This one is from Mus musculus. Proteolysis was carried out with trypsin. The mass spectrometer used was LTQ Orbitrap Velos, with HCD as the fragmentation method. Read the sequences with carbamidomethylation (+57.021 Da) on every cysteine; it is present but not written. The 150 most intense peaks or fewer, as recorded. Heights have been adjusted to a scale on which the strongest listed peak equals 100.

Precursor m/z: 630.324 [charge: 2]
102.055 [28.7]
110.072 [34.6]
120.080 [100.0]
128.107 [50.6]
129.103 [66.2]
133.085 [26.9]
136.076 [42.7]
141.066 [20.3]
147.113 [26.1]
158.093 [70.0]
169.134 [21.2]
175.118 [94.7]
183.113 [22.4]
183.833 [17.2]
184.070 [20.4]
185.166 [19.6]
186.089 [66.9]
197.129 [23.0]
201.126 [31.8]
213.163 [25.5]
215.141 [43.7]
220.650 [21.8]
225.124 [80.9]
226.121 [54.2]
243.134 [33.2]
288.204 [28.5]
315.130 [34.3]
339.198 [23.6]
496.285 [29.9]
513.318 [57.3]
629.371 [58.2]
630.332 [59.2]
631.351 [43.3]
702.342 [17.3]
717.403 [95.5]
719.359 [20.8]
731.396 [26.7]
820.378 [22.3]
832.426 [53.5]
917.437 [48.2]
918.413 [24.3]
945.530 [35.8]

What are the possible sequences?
{"NAELDGFPQLR": 0.99}

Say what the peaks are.
102.055 imm. E
120.080 imm. F
158.093 a_2
175.118 y_1
186.089 b_2
215.141 internal EL-28
225.124 internal EL-18
226.121 internal PQ
243.134 internal EL
288.204 y_2
315.130 b_3
339.198 internal PQL
496.285 y_4-17
513.318 y_4
630.332 prec^2
717.403 y_6
832.426 y_7
945.530 y_8

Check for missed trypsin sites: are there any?
No, none.

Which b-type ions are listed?
b2 and b3.

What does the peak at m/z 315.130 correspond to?
The peak at m/z 315.130 is assigned to b_3, which represents the first 3 residues (NAE), charge 1+.

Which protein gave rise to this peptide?
Kinase suppressor of Ras 2 (Ksr2, Q3UVC0), residues 83 to 93.